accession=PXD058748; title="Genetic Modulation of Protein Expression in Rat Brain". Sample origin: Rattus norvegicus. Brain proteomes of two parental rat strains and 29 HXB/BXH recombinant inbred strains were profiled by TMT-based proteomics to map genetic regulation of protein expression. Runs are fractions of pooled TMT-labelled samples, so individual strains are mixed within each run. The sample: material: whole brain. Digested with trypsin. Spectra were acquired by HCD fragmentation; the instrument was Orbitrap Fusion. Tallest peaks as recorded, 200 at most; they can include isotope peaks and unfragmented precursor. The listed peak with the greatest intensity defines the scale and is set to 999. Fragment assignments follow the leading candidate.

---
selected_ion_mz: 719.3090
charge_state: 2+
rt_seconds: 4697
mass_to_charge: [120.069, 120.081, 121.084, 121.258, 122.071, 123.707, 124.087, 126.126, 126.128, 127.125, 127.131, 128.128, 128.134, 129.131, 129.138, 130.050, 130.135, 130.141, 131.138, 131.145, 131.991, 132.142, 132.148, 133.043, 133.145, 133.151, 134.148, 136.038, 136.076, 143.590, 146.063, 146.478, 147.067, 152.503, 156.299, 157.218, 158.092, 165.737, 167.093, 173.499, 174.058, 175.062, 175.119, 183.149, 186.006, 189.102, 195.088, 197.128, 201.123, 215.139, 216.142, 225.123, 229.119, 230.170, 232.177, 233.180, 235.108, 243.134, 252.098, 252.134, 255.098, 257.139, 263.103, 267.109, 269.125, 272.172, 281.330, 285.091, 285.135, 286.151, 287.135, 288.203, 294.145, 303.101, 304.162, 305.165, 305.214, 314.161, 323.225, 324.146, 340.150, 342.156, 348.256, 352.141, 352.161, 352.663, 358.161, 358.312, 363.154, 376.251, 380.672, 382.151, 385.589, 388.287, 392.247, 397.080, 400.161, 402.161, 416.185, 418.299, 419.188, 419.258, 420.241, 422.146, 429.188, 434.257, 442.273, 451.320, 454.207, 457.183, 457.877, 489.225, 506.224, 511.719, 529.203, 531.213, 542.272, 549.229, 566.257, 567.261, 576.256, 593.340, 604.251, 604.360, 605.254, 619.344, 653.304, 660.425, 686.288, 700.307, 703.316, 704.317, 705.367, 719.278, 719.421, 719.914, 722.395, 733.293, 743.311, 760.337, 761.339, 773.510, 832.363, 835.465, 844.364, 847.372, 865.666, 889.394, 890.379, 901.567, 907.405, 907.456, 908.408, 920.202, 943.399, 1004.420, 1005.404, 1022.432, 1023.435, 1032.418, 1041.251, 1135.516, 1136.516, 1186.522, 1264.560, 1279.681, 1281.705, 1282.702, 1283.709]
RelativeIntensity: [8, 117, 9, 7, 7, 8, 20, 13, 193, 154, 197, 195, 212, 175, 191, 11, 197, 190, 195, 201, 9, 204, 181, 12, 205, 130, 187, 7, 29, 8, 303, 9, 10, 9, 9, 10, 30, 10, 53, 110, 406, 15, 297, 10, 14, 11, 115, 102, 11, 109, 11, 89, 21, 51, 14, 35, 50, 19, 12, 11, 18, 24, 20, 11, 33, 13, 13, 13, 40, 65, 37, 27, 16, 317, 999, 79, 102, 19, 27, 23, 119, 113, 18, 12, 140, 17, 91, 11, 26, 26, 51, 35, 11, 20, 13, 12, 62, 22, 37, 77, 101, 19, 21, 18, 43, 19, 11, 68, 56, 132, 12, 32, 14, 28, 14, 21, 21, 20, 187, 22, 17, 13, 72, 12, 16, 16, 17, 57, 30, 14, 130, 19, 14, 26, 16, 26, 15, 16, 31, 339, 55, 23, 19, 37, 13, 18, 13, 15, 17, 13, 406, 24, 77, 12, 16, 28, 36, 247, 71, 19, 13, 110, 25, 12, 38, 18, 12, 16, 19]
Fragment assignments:
| m/z | ion |
|---|---|
| 175.12 | y_1 |
| 304.16 | y_2 |
| 419.19 | y_3 |
| 566.26 | y_4 |
| 703.32 | y_5 |
| 352.16 | y_5++ |
| 760.34 | y_6 |
| 380.67 | y_6++ |
| 907.41 | y_7 |
| 454.21 | y_7++ |
| 1022.43 | y_8 |
| 511.72 | y_8++ |
| 1135.52 | y_9 |
| 1264.56 | y_10 |
| 174.06 | b_1 |
| 303.10 | b_2 |
| 416.19 | b_3 |
| 531.21 | b_4 |
| 158.09 | y_1-NH3 |
| 286.15 | y_2-H2O |
| 287.14 | y_2-NH3 |
| 402.16 | y_3-NH3 |
| 549.23 | y_4-NH3 |
| 686.29 | y_5-NH3 |
| 743.31 | y_6-NH3 |
| 889.39 | y_7-H2O |
| 890.38 | y_7-NH3 |
| 1004.42 | y_8-H2O |
| 1005.40 | y_8-NH3 |
| 285.09 | b_2-H2O |
| 146.06 | a_1 |
| 167.09 | internal GH-CO |
| 195.09 | internal GH |
| 201.12 | internal LD-CO |
| 215.14 | internal EL-CO |
| 225.12 | internal EL-H2O |
| 229.12 | internal LD |
| 235.11 | internal DF-CO |
| 243.13 | internal EL |
| 257.14 | internal HF-CO |
| 263.10 | internal DF |
| 285.14 | internal HF |
| 340.15 | internal ELD-H2O |
| 342.16 | internal FGH |
| 358.16 | internal ELD |
| 400.16 | internal HFD |
| 457.18 | internal DFGH |
| 489.23 | internal FGHF |
| 529.20 | internal HFDE |
| 120.08 | immonium F |
| 126.13 | reporter |
| 126.13 | reporter |
| 127.13 | reporter |
| 127.13 | reporter |
| 128.13 | reporter |
| 128.13 | reporter |
| 129.13 | reporter |
| 129.14 | reporter |
| 130.14 | reporter |
| 130.14 | reporter |
| 131.14 | reporter |
| 131.15 | reporter |
| 132.14 | reporter |
| 132.15 | reporter |
| 133.15 | reporter |
| 133.15 | reporter |
| 134.15 | reporter |
| 121.08 | immonium F isotope |
| 147.07 | a_1 isotope |
| 175.06 | b_1 isotope |
| 216.14 | internal EL-CO isotope |
| 305.17 | y_2 isotope |
| 352.66 | y_5++ isotope |
| 567.26 | y_4 isotope |
| 704.32 | y_5 isotope |
| 761.34 | y_6 isotope |
| 908.41 | y_7 isotope |
| 1023.44 | y_8 isotope |
| 1136.52 | y_9 isotope |
Match: [Acetyl]-MELDFGHFDER
Match confidence: almost certain, 99%
Could also be: none in contention
Modified residues: acetylation on the N-terminus; Monoisotopic mass: 1436.6031 Da; Precursor mass error: +0.3 ppm; Matched intensity: 82%; Cleavages seen: 10 of 10; Taxon: Rattus norvegicus; Measured neutral mass: 1436.603 Da